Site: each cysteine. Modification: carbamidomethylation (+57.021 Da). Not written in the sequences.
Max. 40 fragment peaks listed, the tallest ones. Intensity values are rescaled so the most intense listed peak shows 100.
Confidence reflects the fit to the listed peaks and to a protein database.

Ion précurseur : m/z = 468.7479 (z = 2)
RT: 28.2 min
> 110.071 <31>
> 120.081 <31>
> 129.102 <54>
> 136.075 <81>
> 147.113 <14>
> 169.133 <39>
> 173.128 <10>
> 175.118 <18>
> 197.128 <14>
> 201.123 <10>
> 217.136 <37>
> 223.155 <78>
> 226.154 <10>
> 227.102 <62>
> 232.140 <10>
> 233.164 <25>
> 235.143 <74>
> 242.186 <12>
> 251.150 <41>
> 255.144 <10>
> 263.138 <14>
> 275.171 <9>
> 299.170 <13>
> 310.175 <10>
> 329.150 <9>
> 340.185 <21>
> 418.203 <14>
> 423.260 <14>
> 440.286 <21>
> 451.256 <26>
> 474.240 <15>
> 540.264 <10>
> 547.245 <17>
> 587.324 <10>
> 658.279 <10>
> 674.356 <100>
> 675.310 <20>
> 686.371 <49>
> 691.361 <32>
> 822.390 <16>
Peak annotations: y6+ (674.356); Y immonium (136.075); a2+ (235.143); y1+ (175.118); y4+ (474.240); b2+ (263.138); internal-LAN (299.170); y5+ (587.324)
Match: YVSLANNR (99%)
Bond coverage: 4 of 7
Order not shown by the fragments: Y1-V2, A5-N7

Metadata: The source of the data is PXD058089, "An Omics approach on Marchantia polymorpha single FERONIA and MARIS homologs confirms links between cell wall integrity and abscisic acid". The specimen is from Marchantia polymorpha. The sample: run type: fraction series; material: thallus with rhizoids; pooled conditions: Tak-1, Tak-2, Mpfer-1, Mpmri-1; extract: strong cation exchange fractionation; fraction: SCX fraction 8. The protease here was trypsin. Instrument and fragmentation method: Q Exactive Plus, HCD.